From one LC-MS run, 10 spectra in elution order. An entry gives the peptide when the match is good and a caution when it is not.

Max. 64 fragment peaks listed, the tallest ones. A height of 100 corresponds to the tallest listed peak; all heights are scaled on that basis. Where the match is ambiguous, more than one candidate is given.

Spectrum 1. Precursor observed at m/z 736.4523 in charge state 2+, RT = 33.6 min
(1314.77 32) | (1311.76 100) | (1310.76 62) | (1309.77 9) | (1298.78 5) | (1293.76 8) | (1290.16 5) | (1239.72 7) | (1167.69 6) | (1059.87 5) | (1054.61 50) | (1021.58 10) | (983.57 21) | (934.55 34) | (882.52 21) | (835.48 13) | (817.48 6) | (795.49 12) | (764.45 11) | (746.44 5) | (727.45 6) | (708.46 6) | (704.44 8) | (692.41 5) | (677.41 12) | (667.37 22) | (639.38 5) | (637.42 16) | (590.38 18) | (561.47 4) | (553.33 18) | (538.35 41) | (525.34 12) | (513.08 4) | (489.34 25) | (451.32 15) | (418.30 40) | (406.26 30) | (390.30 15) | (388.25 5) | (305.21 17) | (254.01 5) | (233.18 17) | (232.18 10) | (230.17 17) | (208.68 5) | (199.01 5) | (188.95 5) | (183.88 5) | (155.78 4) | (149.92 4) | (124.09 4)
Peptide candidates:
1. [TMTpro]-IATSSAVSK[TMTpro] (prob. 99%)
Elemental formula: C52[13C]14H116N12[15N]4O20; Monoisotopic mass: 1470.8903 Da; Taxon: Mus musculus; Order not shown by the fragments: none
Peak identities: y1 at 451.32, y2 at 538.35, y3 at 637.42, y4 at 708.46, y5 at 795.49, y6 at 882.52, y7 at 983.57, y8 at 1054.61, b1 at 418.30, b2 at 489.34, b3 at 590.38, b4 at 677.41, b5 at 764.45, b6 at 835.48, b7 at 934.55, b8 at 1021.58, b5-H2O at 746.44, b6-H2O at 817.48, a1 at 390.30, prec-H2O^2 at 727.45, cleaved tag at 305.21

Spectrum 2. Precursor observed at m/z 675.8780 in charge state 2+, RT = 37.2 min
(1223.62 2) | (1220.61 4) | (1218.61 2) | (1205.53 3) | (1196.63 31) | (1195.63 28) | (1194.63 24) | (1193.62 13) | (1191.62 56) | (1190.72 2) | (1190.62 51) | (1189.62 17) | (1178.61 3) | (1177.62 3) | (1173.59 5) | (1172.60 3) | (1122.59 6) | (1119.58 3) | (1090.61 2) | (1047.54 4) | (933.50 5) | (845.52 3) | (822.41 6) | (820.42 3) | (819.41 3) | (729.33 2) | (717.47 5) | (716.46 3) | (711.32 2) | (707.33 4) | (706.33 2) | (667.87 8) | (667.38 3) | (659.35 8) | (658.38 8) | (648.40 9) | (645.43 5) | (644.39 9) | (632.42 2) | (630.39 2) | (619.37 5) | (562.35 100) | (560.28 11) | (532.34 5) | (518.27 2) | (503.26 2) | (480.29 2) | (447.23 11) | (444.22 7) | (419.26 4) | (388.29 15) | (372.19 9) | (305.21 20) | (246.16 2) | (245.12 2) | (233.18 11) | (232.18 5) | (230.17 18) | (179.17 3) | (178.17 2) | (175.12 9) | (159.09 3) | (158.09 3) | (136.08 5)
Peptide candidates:
1. [TMTpro]-NLLAQNMSR (prob. 70%)
2. none of these (prob. 30%)
Peak identities: y1 at 175.12, y6 at 706.33, y7 at 819.41, b1 at 419.26, b2 at 532.34, b3 at 645.43, b4 at 716.46, y1-NH3 at 158.09, y2-NH3 at 245.12, cleaved tag at 305.21

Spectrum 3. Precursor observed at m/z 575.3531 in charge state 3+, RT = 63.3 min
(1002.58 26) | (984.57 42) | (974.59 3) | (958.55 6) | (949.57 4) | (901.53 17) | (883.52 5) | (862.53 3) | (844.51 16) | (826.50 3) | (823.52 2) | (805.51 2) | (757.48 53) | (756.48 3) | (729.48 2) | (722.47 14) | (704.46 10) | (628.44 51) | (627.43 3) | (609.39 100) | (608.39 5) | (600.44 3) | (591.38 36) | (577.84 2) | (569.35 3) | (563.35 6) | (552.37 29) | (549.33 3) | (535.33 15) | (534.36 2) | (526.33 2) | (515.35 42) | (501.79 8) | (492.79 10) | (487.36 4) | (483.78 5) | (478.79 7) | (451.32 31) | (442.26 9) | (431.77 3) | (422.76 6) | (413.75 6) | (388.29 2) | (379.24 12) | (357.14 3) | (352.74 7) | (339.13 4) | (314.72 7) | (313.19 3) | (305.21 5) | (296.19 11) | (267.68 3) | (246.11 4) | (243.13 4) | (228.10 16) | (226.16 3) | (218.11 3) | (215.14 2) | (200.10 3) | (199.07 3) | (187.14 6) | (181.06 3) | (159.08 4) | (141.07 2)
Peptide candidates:
1. [TMTpro]-PLLESGTLGTK[TMTpro] (prob. 99%)
Elemental formula: C65[13C]14H136N14[15N]4O23; Monoisotopic mass: 1723.0377 Da; Order not shown by the fragments: P1-L2
Peak identities: y1 at 451.32, y2 at 552.37, y3 at 609.39, y4 at 722.47, y5 at 823.52, b2 at 515.35, b3 at 628.44, b4 at 757.48, b5 at 844.51, b6 at 901.53, b7 at 1002.58, y2-H2O at 534.36, y2-H2O^2 at 267.68, y3-H2O at 591.38, y3-H2O^2 at 296.19, y4-H2O at 704.46, y4-H2O^2 at 352.74, y5-H2O at 805.51, y6-H2O at 862.53, y6-H2O^2 at 431.77, y7-H2O at 949.57, b5-H2O at 826.50, b6-H2O at 883.52, b7-H2O at 984.57, a2 at 487.36, a3 at 600.44, a4 at 729.48, a7 at 974.59, prec-H2O^3 at 569.35, GT-H2O internal at 141.07, GT internal at 159.08, TL-CO internal at 187.14, TL internal at 215.14, SGT-H2O internal at 228.10, LE internal at 243.13, SGT internal at 246.11, cleaved tag at 305.21

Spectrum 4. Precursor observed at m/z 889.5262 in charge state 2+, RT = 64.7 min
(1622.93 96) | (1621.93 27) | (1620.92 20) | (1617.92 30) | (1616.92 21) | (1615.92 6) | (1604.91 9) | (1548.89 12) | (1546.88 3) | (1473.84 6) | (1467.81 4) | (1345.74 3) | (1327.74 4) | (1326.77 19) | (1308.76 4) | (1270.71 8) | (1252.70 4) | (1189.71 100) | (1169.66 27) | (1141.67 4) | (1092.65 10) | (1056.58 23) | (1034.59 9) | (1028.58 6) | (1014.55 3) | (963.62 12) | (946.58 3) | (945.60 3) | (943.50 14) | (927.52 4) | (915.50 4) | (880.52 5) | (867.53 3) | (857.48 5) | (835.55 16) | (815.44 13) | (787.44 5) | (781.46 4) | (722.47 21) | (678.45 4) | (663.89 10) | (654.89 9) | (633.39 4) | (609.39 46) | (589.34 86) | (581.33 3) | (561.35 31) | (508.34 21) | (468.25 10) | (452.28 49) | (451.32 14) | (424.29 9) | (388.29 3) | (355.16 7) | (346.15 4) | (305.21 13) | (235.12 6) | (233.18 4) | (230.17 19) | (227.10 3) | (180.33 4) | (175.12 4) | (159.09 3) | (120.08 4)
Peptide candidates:
1. [TMTpro]-FHPEQLITGK[TMTpro] (prob. 99%)
Elemental formula: C70[13C]14H134N16[15N]4O21; Monoisotopic mass: 1777.0384 Da; Order not shown by the fragments: none
Peak identities: y1 at 451.32, y2 at 508.34, y3 at 609.39, y4 at 722.47, y5 at 835.55, y6 at 963.62, y7 at 1092.65, y8 at 1189.71, y9 at 1326.77, y9^2 at 663.89, b1 at 452.28, b2 at 589.34, b4 at 815.44, b5 at 943.50, b6 at 1056.58, b7 at 1169.66, b8 at 1270.71, b9 at 1327.74, y6-H2O at 945.60, y9-H2O at 1308.76, y9-H2O^2 at 654.89, b8-H2O at 1252.70, a1 at 424.29, a2 at 561.35, a4 at 787.44, a5 at 915.50, a6 at 1028.58, a7 at 1141.67, prec-H2O^2 at 880.52, PE internal at 227.10, HP internal at 235.12, PEQ internal at 355.16, PEQL internal at 468.25, PEQLI internal at 581.33, F immonium at 120.08, cleaved tag at 305.21

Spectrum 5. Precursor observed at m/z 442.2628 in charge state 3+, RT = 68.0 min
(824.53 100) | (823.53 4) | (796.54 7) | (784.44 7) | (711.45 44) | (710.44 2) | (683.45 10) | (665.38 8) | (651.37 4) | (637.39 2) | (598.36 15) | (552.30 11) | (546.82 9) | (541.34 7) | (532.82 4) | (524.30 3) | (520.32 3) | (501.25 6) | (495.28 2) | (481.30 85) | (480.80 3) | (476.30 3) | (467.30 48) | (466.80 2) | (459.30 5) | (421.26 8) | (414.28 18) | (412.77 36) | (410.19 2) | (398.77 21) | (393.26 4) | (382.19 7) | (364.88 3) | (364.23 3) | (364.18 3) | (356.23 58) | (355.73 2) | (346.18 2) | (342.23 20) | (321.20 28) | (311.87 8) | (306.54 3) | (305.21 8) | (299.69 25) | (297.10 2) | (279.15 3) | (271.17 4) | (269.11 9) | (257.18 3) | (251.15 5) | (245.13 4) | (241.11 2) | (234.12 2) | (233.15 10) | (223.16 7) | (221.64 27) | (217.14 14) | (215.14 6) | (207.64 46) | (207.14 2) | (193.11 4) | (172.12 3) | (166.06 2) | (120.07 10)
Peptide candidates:
1. [TMTpro]-HVGLIHMLT (prob. 99%)
Elemental formula: C54[13C]7H102N14[15N]2O14S; Monoisotopic mass: 1323.7658 Da; Taxon: Mus musculus; Order not shown by the fragments: none
Peak identities: y1 at 120.07, y2 at 233.15, y4 at 501.25, y7 at 784.44, b1^2 at 221.64, b2 at 541.34, b2^2 at 271.17, b3 at 598.36, b3^2 at 299.69, b4 at 711.45, b4^2 at 356.23, b5 at 824.53, b5^2 at 412.77, b6^2 at 481.30, b7^2 at 546.82, y2-H2O at 215.14, y3-H2O at 346.18, a1 at 414.28, a4 at 683.45, a5 at 796.54, ML-CO internal at 217.14, IH-CO internal at 223.16, HM-CO internal at 241.11, ML internal at 245.13, IH internal at 251.15, HM internal at 269.11, LIH internal at 364.23, IHM internal at 382.19, GLIH internal at 421.26, LIHM internal at 495.28, cleaved tag at 305.21

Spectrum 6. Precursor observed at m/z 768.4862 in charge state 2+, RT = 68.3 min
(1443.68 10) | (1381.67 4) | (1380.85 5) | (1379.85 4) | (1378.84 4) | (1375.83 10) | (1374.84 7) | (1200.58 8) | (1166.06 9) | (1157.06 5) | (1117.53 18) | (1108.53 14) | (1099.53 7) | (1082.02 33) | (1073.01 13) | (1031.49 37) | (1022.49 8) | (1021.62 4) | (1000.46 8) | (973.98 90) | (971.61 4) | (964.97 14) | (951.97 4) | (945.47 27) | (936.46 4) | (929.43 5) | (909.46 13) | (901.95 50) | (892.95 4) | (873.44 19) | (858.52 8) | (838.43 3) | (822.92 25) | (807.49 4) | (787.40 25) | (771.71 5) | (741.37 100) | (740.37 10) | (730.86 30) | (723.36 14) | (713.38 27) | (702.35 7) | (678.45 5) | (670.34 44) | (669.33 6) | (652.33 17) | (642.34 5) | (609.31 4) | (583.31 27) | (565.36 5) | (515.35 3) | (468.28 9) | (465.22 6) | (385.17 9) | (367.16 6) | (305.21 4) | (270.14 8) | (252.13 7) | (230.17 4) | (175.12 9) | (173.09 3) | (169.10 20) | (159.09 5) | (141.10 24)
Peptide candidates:
1. [TMTpro]-PITLELGGK[TMTpro] (prob. 60%)
2. none of these (prob. 40%)
Peak identities: y3 at 565.36, y4 at 678.45, y5 at 807.49, y7 at 1021.62, b2 at 515.35, b5 at 858.52, b6 at 971.61, cleaved tag at 305.21

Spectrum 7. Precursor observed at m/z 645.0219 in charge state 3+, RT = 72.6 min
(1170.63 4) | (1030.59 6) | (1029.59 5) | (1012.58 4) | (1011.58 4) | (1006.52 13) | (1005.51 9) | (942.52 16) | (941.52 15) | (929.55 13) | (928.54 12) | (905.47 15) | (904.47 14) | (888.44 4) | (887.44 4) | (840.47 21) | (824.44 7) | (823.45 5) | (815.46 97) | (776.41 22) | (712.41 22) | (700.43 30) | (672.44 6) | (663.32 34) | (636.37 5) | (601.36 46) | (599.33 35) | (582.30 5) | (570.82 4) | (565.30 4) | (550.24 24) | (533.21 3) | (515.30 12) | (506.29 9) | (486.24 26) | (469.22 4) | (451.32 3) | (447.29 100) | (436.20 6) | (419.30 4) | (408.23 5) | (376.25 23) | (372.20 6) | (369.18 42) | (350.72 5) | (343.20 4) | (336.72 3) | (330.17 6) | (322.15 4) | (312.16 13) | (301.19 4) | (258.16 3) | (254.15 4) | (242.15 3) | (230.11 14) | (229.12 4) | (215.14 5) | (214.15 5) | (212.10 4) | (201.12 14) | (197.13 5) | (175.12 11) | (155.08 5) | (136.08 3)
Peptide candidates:
1. [TMTpro]-AAPGVDLTQLLNNM[Oxidation]R (prob. 99%)
Elemental formula: C76[13C]7H142N22[15N]2O26S; Monoisotopic mass: 1932.0423 Da; Order not shown by the fragments: P3-G4
Peak identities: y1 at 175.12, y2 at 322.15, y3 at 436.20, y4 at 550.24, y5 at 663.32, y6 at 776.41, y7 at 904.47, y8 at 1005.51, b1 at 376.25, b2 at 447.29, b4 at 601.36, b5 at 700.43, b6 at 815.46, b7 at 928.54, b8 at 1029.59, y2-CH4SO at 258.16, y3-CH4SO at 372.20, y4-CH4SO at 486.24, y4-NH3 at 533.21, y5-CH4SO at 599.33, y6-CH4SO at 712.41, y7-CH4SO at 840.47, y7-NH3 at 887.44, y8-CH4SO at 941.52, b8-H2O at 1011.58, a2 at 419.30, a5 at 672.44, PG internal at 155.08, LT-H2O internal at 197.13, DL-CO internal at 201.12, TQ-H2O internal at 212.10, QL-CO internal at 214.15, LT internal at 215.14, DL internal at 229.12, TQ internal at 230.11, QL internal at 242.15, PGV internal at 254.15, DLT-H2O internal at 312.16, DLT internal at 330.17, LTQ internal at 343.20, PGVD internal at 369.18, y7 iso1 at 905.47, b7 iso1 at 929.55, y8-CH4SO iso1 at 942.52, b8-H2O iso1 at 1012.58, b8 iso1 at 1030.59

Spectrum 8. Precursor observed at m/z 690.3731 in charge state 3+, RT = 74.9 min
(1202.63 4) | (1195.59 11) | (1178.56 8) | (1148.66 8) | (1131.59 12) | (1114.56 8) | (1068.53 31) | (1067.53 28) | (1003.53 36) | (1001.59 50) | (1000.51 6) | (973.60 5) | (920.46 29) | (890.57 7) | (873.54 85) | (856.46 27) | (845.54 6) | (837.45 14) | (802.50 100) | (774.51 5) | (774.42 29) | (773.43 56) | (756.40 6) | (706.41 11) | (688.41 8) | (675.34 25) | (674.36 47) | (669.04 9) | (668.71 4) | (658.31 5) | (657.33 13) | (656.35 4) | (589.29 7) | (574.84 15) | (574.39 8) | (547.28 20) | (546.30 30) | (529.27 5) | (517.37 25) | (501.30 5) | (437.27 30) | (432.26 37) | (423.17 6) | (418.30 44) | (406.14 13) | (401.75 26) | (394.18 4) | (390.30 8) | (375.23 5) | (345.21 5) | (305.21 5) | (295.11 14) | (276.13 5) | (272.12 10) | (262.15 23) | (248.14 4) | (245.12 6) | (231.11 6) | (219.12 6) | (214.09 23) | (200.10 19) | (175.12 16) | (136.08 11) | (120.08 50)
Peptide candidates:
1. [TMTpro]-IVGDLAQFM[Oxidation]VQNGLSR with an M+1 precursor (prob. 90%)
Elemental formula: C84[13C]7H151N23[15N]2O27S; Monoisotopic mass: 2067.1108 Da; Order not shown by the fragments: D4-L5
Peak identities: y1 at 175.12, y2 at 262.15, y3 at 375.23, y4 at 432.26, y5 at 546.30, y6 at 674.36, y7 at 773.43, y8 at 920.46, y9 at 1067.53, y10 at 1195.59, b1 at 418.30, b2 at 517.37, b3 at 574.39, b5 at 802.50, b6 at 873.54, b7 at 1001.59, b8 at 1148.66, y2-NH3 at 245.12, y5-NH3 at 529.27, y6-H2O at 656.35, y6-NH3 at 657.33, y7-NH3 at 756.40, y8-CH4SO at 856.46, y9-CH4SO at 1003.53, y10-CH4SO at 1131.59, y10-NH3 at 1178.56, y10-H2O^2 at 589.29, y11-CH4SO at 1202.63, a1 at 390.30, a5 at 774.51, a6 at 845.54, a7 at 973.60, prec-CH4SO^3 at 668.71, AQ internal at 200.10, QF-CO internal at 248.14, VGD internal at 272.12, QF internal at 276.13, FM[Oxidation] internal at 295.11, FM[Oxidation]V internal at 394.18, QFM[Oxidation] internal at 423.17, F immonium at 120.08, cleaved tag at 305.21, prec-CH4SO^3 iso1 at 669.04, y9 iso1 at 1068.53

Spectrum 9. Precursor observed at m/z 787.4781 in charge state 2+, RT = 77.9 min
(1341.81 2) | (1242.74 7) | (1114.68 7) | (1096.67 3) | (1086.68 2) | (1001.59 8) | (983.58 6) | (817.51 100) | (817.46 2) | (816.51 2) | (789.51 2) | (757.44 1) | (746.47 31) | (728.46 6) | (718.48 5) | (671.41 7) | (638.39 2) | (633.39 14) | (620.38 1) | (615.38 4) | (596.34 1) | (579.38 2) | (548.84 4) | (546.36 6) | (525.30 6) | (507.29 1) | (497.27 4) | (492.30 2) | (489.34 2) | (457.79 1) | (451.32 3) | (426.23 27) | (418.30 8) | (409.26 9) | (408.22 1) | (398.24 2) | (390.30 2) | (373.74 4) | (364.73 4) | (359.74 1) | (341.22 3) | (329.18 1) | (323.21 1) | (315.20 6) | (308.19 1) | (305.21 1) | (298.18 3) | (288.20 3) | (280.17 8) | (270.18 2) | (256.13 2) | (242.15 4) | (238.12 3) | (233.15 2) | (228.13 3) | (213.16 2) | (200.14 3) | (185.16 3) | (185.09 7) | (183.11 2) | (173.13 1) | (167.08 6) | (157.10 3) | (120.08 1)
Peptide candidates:
1. [TMTpro]-IQSIAPSLQVIT (prob. 99%)
Elemental formula: C65[13C]7H125N15[15N]2O21; Monoisotopic mass: 1572.9411 Da; Taxon: Mus musculus; Order not shown by the fragments: P6-S7, I11-T12
Peak identities: y2 at 233.15, y7 at 757.44, b1 at 418.30, b2 at 546.36, b3 at 633.39, b4 at 746.47, b5 at 817.51, b7 at 1001.59, b8 at 1114.68, b9 at 1242.74, b10 at 1341.81, b3-H2O at 615.38, b4-H2O at 728.46, b7-H2O at 983.58, b8-H2O at 1096.67, a1 at 390.30, a4 at 718.48, a5 at 789.51, a8 at 1086.68, PS-CO internal at 157.10, PS-H2O internal at 167.08, PS internal at 185.09, VI-CO internal at 185.16, QV-CO internal at 200.14, VI internal at 213.16, QV internal at 228.13, APS-H2O internal at 238.12, LQ internal at 242.15, APS internal at 256.13, PSL-H2O internal at 280.17, PSL internal at 298.18, QSI internal at 329.18, LQV internal at 341.22, PSLQ internal at 426.23, PSLQV internal at 525.30, PSLQVI internal at 638.39, cleaved tag at 305.21

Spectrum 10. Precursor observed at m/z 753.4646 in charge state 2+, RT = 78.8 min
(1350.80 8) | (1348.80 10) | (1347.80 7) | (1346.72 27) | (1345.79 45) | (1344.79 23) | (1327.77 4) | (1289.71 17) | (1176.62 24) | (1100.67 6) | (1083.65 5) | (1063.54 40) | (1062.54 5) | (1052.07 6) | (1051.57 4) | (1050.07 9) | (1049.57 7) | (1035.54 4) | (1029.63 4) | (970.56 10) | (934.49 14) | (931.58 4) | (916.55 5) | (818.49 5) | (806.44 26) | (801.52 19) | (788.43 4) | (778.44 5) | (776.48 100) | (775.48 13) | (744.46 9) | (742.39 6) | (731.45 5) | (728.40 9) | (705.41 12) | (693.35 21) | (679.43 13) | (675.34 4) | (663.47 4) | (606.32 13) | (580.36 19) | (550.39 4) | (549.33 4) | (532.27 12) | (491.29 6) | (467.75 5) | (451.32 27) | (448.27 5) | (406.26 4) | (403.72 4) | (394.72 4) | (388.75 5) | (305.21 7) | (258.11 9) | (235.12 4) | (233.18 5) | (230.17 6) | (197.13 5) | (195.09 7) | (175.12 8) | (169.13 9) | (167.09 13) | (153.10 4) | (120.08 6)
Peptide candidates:
1. [TMTpro]-TAIDILTTVVR (prob. 90%)
Elemental formula: C61[13C]7H121N15[15N]2O20; Monoisotopic mass: 1504.9149 Da; Taxon: Mus musculus; Order not shown by the fragments: T7-V10
Peak identities: y1 at 175.12, y7 at 801.52, y8 at 916.55, y9 at 1029.63, y10 at 1100.67, b1 at 406.26, b4 at 705.41, b5 at 818.49, b6 at 931.58, y10-NH3 at 1083.65, prec-H2O^2 at 744.46, cleaved tag at 305.21

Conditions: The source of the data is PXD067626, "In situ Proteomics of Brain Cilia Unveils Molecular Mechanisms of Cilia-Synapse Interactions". Sample source (organism): Mus musculus. Conditions of this sample: extract: streptavidin-enriched biotinylated proteins; fraction: fraction 9. Protein digestion was performed with trypsin. The method of fragmentation was HCD.